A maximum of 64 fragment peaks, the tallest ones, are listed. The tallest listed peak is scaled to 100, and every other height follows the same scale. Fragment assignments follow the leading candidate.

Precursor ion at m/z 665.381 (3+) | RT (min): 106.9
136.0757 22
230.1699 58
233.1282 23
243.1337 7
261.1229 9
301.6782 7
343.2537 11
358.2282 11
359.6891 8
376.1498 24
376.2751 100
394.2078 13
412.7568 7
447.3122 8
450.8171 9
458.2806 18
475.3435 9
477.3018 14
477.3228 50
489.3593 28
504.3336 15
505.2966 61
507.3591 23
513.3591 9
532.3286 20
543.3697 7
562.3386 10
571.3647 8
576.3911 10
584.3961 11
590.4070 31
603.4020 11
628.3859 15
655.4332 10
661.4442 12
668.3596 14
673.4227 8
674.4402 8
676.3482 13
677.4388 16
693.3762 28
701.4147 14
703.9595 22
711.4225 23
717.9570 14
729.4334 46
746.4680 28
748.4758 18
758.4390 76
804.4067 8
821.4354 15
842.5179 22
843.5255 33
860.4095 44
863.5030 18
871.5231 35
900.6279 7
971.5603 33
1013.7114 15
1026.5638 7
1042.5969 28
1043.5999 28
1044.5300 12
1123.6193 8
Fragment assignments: 376.2751 -> y1 | 489.3593 -> y2 | 590.4070 -> y3 | 661.4442 -> y4 | 748.4758 -> y5 | 863.5030 -> y6 | 1026.5638 -> y7 | 1123.6193 -> y8 | 358.2282 -> b2 | 505.2966 -> b3 | 701.4147 -> b5 | 758.4390 -> b6 | 871.5231 -> b7 | 477.3018 -> a3 | 673.4227 -> a5 | 843.5255 -> a7 | 376.1498 -> int PYD | 136.0757 -> imm(Y) | 230.1699 -> intact tag
Proposed peptides:
1. [TMT6plex]-AGFPVGLPYDSATLK[TMT6plex], probability 99%
Mods: a TMT 6/10/11-plex tag on the N-terminus and a TMT 6/10/11-plex tag on K15; Molecular formula: C88[13C]8H150N18[15N]2O25; Explained intensity: 44%; Neutral mass: 1993.121 Da

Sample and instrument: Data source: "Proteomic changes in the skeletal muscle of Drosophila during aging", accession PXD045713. Organism of origin: Drosophila melanogaster. The sample: run type: fraction series; strain: w1118; material: thorax (skeletal muscle), male; mixed conditions: age 1 week and 8 weeks; fraction: 6. Digested with trypsin. Acquisition details: instrument Orbitrap Fusion, fragmentation HCD.